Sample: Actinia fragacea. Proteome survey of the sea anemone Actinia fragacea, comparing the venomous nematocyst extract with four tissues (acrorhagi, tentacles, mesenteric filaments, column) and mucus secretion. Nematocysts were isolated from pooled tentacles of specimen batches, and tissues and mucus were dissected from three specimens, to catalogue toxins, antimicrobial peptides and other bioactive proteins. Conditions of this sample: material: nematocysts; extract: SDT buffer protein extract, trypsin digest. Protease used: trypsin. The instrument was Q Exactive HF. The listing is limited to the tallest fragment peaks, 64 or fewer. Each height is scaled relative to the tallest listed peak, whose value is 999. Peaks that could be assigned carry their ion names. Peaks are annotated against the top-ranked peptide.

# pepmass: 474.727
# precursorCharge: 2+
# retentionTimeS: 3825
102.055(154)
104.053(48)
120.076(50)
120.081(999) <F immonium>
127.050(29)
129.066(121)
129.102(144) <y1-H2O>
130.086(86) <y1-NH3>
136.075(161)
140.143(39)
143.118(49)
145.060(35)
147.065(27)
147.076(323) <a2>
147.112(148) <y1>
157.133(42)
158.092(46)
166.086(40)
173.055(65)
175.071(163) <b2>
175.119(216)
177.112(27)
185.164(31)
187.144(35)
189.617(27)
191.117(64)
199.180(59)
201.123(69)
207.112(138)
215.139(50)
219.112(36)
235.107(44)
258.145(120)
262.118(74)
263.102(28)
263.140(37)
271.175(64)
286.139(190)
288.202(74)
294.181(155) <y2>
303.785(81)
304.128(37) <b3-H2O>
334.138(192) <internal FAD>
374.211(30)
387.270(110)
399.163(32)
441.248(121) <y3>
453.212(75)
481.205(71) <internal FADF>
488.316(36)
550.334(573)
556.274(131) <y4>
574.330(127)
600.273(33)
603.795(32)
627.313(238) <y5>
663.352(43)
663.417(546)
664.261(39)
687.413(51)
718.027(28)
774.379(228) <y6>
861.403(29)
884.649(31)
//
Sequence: SSFADFFK (almost certain)
Modified residues: none | Formula: C46H61N9O13 | Measured neutral mass: 947.439 Da | Order taken from the database: none